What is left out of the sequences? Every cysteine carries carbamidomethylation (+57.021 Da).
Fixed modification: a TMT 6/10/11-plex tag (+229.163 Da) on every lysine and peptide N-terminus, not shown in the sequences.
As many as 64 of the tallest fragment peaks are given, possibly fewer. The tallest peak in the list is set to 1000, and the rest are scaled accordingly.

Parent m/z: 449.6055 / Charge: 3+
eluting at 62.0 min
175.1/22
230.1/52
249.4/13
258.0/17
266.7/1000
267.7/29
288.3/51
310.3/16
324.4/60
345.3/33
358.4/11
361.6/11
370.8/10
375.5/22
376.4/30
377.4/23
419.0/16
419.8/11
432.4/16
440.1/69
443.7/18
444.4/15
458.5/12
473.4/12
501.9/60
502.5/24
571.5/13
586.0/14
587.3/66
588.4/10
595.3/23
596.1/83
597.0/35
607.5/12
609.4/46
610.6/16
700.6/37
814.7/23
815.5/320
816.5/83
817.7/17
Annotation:
175.1 → y1 +R
266.7 → y2^2 +K
324.4 → y3^2 +D
501.9 → y6^2 +ILE
345.3 → b1 +D
700.6 → b4 +ILE
815.5 → b5 +D
587.3 → b6^2 +K
816.5 → b5 M+1
Putative IDs:
1. DILEDKR: low, 55%
2. DLLEDKR: low, 40%

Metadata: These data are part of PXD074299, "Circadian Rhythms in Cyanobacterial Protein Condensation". This one is from Synechococcus elongatus PCC 7942 = FACHB-805. Recorded for this sample: strain: PCC 7942; time: dawn; extract: soluble supernatant fraction. Digestion was done with trypsin. Spectra were recorded on Orbitrap Fusion Lumos using CID fragmentation. Fragments were measured at unit resolution, so match them within 0.5 m/z.